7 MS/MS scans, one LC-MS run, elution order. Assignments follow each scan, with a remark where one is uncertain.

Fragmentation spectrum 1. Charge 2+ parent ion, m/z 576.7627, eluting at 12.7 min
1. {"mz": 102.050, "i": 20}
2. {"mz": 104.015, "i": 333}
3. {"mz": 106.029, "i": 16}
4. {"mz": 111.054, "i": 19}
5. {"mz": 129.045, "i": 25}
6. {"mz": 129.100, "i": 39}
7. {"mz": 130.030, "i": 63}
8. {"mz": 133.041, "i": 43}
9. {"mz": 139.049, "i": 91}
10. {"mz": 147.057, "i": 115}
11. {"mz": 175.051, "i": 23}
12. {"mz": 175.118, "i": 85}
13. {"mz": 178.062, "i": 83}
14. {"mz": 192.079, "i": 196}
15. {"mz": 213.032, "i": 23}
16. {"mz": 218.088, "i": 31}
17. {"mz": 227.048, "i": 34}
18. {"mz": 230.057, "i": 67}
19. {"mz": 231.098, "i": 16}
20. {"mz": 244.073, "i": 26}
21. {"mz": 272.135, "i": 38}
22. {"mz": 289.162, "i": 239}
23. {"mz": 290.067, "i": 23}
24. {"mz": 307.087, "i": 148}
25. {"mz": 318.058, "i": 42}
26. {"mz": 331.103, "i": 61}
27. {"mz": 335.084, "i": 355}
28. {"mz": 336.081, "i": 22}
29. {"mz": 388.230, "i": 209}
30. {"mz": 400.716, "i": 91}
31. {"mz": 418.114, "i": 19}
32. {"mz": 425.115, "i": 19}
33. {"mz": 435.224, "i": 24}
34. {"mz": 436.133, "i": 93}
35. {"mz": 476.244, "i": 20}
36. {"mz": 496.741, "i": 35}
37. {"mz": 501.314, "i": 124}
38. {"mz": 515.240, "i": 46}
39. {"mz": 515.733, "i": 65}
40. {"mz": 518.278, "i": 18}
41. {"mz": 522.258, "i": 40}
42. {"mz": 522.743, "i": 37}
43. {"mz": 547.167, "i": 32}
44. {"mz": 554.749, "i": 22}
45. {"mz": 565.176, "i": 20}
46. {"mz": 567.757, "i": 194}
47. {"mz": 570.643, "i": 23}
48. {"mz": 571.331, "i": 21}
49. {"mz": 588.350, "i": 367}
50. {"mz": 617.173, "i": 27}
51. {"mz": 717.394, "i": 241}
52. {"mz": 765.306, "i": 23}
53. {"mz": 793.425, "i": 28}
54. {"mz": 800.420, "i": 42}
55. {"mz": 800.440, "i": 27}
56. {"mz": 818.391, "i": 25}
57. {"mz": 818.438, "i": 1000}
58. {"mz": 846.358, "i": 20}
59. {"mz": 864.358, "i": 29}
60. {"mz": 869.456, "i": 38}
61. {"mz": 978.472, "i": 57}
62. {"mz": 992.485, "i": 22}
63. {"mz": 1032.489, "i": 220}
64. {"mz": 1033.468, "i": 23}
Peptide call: C(pam)C(cam)TESLVNR, probability 0.90
Fragment matches:
175.12: y1+
289.16: y2+
388.23: y3+
501.31: y4+
588.35: y5+
717.39: y6+
818.44: y7+
978.47: y8+
335.08: b2+
436.13: b3+
565.18: b4+
864.36: b7+
272.14: y2-NH3+
800.42: y7-H2O+
400.72: y7-H2O++
547.17: b4-H2O+
846.36: b7-H2O+
147.06: a1+
307.09: a2+
567.76: precursor-H2O++
231.10: internal-TE

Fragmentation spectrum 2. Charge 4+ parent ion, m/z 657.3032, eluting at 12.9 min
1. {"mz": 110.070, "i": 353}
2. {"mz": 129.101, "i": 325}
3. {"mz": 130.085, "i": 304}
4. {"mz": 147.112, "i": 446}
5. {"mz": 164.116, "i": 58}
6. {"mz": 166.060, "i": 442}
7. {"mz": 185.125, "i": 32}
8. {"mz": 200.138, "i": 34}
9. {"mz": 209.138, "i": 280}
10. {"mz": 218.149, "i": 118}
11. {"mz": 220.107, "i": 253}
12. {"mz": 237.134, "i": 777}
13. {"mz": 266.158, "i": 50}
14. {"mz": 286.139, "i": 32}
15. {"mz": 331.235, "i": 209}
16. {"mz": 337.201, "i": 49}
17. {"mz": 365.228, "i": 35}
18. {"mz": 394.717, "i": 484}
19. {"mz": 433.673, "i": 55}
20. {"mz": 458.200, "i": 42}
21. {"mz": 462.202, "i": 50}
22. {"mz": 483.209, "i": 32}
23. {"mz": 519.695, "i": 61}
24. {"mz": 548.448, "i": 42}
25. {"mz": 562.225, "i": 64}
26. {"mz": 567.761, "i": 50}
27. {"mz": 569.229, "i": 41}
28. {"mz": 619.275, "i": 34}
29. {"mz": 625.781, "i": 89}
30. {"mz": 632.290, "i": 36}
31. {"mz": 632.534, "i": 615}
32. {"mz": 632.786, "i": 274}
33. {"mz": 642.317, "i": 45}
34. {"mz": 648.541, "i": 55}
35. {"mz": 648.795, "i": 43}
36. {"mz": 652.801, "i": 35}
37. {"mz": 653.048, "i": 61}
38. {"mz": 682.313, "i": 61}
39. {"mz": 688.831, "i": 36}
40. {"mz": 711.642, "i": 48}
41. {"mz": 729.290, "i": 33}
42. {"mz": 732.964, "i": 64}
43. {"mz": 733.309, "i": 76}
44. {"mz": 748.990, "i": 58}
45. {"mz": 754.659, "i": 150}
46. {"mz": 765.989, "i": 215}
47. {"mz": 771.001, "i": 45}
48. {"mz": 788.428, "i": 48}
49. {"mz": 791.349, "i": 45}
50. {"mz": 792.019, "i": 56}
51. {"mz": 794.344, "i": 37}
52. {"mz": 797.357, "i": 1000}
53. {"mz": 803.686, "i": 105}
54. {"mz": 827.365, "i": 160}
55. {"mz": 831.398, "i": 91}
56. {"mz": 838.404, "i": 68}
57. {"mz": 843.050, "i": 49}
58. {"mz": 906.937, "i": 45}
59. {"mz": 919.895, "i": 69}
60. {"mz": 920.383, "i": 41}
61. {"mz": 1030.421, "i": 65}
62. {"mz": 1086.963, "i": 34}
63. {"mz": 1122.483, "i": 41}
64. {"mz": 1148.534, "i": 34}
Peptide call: no peptide assigned

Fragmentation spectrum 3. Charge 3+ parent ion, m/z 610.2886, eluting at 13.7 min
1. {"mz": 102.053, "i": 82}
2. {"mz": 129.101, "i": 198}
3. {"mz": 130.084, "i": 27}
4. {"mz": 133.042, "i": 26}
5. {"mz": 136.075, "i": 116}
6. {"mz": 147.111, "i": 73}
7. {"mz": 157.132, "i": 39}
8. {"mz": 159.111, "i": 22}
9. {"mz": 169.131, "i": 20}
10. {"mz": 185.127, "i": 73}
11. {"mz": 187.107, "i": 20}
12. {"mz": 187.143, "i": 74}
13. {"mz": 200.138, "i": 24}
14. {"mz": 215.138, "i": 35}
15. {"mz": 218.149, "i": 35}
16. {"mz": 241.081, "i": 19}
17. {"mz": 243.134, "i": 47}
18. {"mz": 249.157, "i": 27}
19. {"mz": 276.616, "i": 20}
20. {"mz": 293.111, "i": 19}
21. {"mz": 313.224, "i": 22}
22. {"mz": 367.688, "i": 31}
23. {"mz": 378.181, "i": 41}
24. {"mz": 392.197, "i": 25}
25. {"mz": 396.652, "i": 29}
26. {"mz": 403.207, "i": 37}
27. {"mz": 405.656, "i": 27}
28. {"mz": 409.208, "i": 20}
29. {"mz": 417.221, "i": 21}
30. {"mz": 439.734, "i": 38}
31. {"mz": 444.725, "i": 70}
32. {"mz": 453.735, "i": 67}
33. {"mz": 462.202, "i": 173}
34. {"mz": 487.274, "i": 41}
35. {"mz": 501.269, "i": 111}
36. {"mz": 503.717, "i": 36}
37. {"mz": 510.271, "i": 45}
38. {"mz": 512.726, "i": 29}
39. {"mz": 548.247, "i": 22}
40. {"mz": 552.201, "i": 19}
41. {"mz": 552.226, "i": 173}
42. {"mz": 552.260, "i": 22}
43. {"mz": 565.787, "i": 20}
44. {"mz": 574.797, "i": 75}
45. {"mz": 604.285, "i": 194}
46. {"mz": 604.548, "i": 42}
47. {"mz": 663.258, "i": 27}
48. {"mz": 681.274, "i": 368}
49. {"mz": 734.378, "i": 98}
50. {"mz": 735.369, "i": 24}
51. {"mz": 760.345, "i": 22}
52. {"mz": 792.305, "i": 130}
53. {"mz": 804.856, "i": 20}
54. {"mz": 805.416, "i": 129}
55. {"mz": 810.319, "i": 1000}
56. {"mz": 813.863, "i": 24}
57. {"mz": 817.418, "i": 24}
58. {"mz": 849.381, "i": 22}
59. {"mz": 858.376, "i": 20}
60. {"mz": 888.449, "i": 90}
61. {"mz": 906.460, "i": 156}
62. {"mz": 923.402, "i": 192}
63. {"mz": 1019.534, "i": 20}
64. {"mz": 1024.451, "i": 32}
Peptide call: LAKEYEATLEEC(pam)C(cam)AK, probability 0.90
Fragment matches:
147.11: y1+
218.15: y2+
378.18: y3+
552.23: y4+
276.62: y4++
681.27: y5+
810.32: y6+
405.66: y6++
923.40: y7+
462.20: y7++
1024.45: y8+
512.73: y8++
548.25: y9++
858.38: y14++
185.13: b2+
313.22: b3+
734.38: b6+
367.69: b6++
805.42: b7+
403.21: b7++
906.46: b8+
453.74: b8++
1019.53: b9+
510.27: b9++
574.80: b10++
129.10: y1-H2O+
130.08: y1-NH3+
200.14: y2-H2O+
663.26: y5-H2O+
792.31: y6-H2O+
396.65: y6-H2O++
503.72: y8-H2O++
813.86: y13-H2O++
849.38: y14-H2O++
888.45: b8-H2O+
444.73: b8-H2O++
501.27: b9-H2O++
565.79: b10-H2O++
157.13: a2+
604.29: precursor-H2O+++
187.14: internal-TL-CO
215.14: internal-TL
243.13: internal-LE
293.11: internal-EY
133.04: immonium C(cam)
136.08: immonium Y

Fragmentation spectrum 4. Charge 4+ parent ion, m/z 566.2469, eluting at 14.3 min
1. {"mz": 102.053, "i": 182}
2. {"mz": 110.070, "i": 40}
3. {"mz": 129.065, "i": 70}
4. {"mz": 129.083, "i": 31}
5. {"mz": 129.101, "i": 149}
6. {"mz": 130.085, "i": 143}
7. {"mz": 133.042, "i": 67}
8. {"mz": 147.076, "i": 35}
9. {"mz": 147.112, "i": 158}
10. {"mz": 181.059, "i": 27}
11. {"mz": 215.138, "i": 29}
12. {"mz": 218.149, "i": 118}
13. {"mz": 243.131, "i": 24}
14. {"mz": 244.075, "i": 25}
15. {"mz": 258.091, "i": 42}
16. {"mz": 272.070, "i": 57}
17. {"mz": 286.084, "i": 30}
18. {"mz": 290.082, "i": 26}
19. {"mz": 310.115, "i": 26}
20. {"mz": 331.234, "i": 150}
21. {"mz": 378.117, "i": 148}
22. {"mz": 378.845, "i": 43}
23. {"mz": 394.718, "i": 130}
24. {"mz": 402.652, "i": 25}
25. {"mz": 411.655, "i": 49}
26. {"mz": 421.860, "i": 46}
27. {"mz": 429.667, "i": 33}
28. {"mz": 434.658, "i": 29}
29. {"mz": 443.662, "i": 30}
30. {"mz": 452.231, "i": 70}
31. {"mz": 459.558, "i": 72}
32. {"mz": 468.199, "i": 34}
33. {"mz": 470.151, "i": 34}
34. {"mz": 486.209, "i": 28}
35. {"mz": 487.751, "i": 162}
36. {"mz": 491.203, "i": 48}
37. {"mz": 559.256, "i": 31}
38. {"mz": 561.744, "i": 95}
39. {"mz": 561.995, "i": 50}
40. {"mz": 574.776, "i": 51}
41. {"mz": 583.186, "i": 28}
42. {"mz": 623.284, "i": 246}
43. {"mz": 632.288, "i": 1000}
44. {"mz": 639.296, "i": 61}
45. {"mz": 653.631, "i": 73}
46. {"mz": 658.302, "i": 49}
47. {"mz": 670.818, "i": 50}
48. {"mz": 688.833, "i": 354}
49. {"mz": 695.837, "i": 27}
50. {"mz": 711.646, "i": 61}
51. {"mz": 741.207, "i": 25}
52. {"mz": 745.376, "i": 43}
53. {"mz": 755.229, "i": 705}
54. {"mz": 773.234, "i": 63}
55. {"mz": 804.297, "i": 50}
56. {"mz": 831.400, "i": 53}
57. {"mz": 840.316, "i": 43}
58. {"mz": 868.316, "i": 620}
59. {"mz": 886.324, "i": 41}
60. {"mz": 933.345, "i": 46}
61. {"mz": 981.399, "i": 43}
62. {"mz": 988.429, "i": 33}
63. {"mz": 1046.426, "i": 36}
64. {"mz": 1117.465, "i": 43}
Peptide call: no confident match

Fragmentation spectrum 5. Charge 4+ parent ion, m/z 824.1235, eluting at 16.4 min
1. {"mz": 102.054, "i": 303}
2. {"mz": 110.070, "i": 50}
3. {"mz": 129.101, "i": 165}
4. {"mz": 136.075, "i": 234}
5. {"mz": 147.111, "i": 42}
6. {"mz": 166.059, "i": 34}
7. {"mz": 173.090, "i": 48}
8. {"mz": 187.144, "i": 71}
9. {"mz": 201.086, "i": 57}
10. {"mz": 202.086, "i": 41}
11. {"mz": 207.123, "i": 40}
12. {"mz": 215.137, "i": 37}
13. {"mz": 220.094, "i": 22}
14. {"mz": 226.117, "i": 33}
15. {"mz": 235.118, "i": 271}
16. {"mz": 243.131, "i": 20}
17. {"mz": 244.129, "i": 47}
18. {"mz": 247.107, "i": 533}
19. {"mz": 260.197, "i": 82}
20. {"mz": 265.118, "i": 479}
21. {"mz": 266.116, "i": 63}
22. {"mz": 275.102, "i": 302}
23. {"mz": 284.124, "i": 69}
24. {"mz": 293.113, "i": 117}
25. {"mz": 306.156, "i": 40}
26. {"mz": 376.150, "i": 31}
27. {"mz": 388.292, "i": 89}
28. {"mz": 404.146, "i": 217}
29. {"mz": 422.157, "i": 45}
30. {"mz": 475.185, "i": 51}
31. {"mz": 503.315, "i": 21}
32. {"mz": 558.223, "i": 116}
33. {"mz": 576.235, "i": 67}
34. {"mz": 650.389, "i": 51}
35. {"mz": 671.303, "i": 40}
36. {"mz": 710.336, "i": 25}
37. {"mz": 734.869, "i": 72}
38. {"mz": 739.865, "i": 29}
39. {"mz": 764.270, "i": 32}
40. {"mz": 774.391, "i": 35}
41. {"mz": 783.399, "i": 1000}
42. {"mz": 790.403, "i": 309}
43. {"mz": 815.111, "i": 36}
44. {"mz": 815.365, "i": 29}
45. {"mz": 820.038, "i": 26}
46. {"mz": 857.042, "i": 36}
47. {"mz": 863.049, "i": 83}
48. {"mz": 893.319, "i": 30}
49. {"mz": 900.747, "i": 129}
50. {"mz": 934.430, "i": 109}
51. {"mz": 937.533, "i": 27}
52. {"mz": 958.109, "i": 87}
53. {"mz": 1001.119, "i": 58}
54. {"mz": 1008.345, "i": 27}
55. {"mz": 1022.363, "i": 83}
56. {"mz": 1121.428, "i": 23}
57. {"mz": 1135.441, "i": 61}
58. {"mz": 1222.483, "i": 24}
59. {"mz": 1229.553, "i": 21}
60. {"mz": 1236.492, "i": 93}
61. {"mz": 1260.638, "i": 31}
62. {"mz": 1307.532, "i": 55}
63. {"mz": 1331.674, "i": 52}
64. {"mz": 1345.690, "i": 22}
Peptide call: EYEATLEEC(cam)C(pam)AKDDPHAC(cam)YSTVFDKLK, probability 0.70
Fragment matches:
147.11: y1+
260.20: y2+
388.29: y3+
503.32: y4+
650.39: y5+
937.53: y8+
1260.64: y10+
1331.67: y11+
734.87: y12++
783.40: y13++
1229.55: y20++
820.04: y20+++
863.05: y21+++
900.75: y22+++
934.43: y23+++
958.11: y24+++
1001.12: y25+++
293.11: b2+
422.16: b3+
1222.48: b20++
774.39: y13-H2O++
275.10: b2-H2O+
404.15: b3-H2O+
475.19: b4-H2O+
576.24: b5-H2O+
102.05: a1+
265.12: a2+
201.09: internal-EA
207.12: internal-PH-CO
235.12: internal-PH
244.13: internal-KD
306.16: internal-PHA
110.07: immonium H
136.08: immonium Y

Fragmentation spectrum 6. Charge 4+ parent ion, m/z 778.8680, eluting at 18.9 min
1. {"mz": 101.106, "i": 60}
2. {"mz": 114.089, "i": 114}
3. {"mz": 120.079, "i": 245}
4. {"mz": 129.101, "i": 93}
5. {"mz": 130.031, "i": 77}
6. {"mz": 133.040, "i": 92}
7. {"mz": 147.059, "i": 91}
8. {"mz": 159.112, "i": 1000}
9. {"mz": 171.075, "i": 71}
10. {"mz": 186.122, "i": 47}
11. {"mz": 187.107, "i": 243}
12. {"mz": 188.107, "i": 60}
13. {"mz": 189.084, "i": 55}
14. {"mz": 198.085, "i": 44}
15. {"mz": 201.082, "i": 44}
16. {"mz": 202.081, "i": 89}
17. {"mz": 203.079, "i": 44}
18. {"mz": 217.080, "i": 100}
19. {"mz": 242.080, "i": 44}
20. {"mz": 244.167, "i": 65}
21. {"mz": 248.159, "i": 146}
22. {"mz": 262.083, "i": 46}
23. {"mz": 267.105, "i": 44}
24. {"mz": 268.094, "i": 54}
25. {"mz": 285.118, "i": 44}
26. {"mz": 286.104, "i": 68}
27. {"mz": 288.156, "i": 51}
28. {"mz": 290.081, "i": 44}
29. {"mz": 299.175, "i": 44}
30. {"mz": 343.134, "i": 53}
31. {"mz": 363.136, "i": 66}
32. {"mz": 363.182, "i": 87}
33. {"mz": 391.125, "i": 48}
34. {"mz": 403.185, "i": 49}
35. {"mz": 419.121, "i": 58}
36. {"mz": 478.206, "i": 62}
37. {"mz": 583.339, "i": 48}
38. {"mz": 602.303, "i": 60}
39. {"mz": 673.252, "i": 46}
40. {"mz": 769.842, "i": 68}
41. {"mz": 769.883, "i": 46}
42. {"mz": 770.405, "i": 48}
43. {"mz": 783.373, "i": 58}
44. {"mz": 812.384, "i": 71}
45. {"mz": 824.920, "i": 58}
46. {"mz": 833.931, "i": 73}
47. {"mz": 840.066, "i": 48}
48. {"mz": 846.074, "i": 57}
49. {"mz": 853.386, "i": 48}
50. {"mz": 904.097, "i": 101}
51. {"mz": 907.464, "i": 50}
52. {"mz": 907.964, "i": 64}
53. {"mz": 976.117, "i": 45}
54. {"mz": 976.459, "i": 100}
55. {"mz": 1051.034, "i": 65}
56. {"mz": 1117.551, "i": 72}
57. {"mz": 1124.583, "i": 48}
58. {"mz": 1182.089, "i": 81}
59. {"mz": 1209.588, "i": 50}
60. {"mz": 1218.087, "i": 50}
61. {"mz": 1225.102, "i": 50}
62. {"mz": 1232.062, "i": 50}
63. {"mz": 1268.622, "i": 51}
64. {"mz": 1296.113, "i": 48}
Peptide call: SVTDC(pam)TSNFC(cam)LFQSNSKDLLFRDDTK, probability 0.90
Fragment matches:
248.16: y2+
363.18: y3+
478.21: y4+
769.88: y13++
833.93: y14++
907.46: y15++
1117.55: y18++
783.37: y19+++
1218.09: y20++
812.38: y20+++
1268.62: y21++
846.07: y21+++
904.10: y22+++
976.12: y24+++
187.11: b2+
288.16: b3+
403.19: b4+
129.10: y1-H2O+
824.92: y14-H2O++
1209.59: y20-NH3++
159.11: a2+
202.08: internal-SN
217.08: internal-TD
290.08: internal-DC(pam)
363.14: internal-C(pam)TS
391.13: internal-TDC(pam)
120.08: immonium F
907.96: y15++ M+1
976.46: y24+++ M+1

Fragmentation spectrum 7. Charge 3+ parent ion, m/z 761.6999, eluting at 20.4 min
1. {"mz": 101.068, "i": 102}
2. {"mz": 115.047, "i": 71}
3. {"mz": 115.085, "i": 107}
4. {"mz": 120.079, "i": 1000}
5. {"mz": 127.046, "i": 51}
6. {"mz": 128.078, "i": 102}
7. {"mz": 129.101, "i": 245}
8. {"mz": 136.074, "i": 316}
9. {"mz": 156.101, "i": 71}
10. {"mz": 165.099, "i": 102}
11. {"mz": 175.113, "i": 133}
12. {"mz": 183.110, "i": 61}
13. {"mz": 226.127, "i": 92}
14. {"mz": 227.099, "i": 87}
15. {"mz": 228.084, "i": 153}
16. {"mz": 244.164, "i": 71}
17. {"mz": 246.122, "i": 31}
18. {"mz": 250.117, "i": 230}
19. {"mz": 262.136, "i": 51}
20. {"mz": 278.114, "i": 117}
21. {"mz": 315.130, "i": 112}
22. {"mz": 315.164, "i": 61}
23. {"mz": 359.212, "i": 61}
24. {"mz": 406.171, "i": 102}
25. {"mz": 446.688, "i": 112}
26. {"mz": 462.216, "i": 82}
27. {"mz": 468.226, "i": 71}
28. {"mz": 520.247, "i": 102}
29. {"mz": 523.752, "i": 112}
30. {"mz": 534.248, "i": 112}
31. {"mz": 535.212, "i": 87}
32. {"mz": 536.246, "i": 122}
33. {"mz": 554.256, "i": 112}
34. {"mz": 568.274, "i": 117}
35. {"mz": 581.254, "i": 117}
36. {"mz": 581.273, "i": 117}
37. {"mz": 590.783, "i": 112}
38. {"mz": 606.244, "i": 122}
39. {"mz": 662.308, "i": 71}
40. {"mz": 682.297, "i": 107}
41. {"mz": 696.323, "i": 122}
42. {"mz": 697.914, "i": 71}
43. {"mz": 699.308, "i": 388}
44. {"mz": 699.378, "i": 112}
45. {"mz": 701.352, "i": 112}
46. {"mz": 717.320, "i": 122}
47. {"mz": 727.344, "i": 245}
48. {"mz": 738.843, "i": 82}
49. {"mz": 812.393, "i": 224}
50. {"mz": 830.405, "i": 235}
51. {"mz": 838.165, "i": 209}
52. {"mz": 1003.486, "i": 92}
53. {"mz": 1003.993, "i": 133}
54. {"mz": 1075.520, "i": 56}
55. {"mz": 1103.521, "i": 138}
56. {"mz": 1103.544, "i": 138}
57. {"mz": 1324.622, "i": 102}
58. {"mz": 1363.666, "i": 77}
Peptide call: NYQEAKDAFLGSFLYE(-h2o)YSR, probability 0.35; or NYQEAKDAFLGSFLYEYS(-h2o)R, probability 0.25; or NYQEAKDAFLGS(-h2o)FLYEYSR, probability 0.25
The fragments leave the site open.
Fragment matches (first sequence):
536.25: y4+
699.31: y5+
812.39: y6+
523.75: y8++
1103.52: y9+
1363.67: y11+
1003.49: y17++
278.11: b2+
406.17: b3+
535.21: b4+
606.24: b5+
534.25: b9++
590.78: b10++
1324.62: b12+
830.41: y14-H2O++
717.32: b6-NH3+
727.34: b13-H2O++
250.12: a2+
315.16: internal-AKD
120.08: immonium F
136.07: immonium Y
1003.99: y17++ M+1

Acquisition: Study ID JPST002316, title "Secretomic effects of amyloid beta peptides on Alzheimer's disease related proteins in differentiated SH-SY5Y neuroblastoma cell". The sample originates from Homo sapiens. Conditions of this sample: strain: SH-SY5Y; material: culture medium (secretome); differentiation: retinoic acid and BDNF; dose: 100 µg/mL; medium: DMEM with 10% FBS; method: nanoLC ZenoTOF 7600 DDA. Enzymatic digestion was performed using trypsin. For these spectra the fragmentation method was HCD.